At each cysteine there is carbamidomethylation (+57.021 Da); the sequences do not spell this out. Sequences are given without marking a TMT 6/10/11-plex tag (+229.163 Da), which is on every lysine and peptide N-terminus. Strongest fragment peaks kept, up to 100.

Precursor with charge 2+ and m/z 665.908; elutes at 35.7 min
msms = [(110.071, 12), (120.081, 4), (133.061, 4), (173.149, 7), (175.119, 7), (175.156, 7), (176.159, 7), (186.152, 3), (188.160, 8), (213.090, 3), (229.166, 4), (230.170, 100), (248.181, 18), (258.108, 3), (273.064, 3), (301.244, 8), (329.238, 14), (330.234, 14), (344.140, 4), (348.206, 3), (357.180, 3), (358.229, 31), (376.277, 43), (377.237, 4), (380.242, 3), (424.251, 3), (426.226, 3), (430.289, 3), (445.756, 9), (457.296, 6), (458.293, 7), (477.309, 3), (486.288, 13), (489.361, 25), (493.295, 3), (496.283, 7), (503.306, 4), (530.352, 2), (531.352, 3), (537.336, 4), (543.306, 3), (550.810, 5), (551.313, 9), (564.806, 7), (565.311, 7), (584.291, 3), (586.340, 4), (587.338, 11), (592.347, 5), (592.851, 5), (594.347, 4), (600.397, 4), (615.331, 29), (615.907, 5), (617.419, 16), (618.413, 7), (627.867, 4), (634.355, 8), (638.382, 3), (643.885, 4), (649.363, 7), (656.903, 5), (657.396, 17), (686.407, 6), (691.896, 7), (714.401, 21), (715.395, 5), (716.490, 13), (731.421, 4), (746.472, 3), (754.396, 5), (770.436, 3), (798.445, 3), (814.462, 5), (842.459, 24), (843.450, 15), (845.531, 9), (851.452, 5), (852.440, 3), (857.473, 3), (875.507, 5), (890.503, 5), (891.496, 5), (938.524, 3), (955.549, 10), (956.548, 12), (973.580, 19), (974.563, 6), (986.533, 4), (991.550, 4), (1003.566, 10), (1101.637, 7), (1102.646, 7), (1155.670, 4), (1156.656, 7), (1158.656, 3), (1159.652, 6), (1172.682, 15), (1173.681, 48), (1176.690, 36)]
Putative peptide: QQEVQLK
P(correct): 0.99
PTMs: only the fixed ones
Formula: C53[13C]8H105N13[15N]2O17
Monoisotopic mass: 1329.8022 Da
Share of listed intensity explained: 44%
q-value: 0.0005
Neutral mass: 1329.801 Da
Order taken from the database: none
Explained peaks:
- 230.170: cleaved tag
- 376.277: y1
- 358.229: b1
- 615.331: b3
- 489.361: y2
- 842.459: b5
- 714.401: b4
- 657.396: prec-NH3²⁺
- 617.419: y3
- 330.234: a1
- 486.288: b2
- 716.490: y4
- 587.338: a3
- 955.549: b6
- 845.531: y5
- 458.293: a2
- 686.407: a4
- 656.903: prec-H2O²⁺
- 814.462: a5
- 600.397: y3-NH3
- 938.524: b6-NH3
- 357.180: internal QEV

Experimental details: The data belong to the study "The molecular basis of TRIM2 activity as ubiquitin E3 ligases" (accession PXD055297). Species listed for the study: Homo sapiens and Mus musculus. Recorded for this sample: method: TMT isobaric labelling, high pH reversed-phase fractionation, nanoLC-MS/MS DDA; fraction: fraction 10. Proteins were digested with trypsin. How were the ions fragmented? By HCD.